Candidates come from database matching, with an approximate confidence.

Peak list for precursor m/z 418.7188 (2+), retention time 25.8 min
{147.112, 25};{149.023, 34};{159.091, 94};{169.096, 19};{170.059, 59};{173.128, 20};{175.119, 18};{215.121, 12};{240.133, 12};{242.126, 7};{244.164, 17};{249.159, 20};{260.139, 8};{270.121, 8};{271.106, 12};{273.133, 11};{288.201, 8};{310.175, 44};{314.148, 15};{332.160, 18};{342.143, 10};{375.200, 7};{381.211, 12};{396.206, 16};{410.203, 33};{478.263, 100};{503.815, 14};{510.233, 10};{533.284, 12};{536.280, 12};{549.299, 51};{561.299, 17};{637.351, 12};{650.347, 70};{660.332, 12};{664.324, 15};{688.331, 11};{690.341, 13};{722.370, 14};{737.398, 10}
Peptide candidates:
- WTAPAYK, 99%
Modifications: none
Monoisotopic mass: 835.4228 Da
Matched intensity: 54%
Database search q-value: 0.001
Order taken from the database: none
Peak identities: 147.112: y1; 310.175: y2; 381.211: y3; 478.263: y4; 549.299: y5; 650.347: y6; 270.121: b2-H2O; 260.139: a2; 410.203: precursor-NH3^2+; 169.096: int(AP); 240.133: int(APA); 332.160: int(PAY); 159.091: immonium W

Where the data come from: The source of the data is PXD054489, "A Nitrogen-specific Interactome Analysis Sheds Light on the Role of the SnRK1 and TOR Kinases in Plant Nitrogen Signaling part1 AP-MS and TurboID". The sample originates from Arabidopsis thaliana. Experimental condition: strain: PSB-D cell culture; material: cell suspension culture cells. The digest was prepared with trypsin. The experiment used Q Exactive as its mass spectrometer.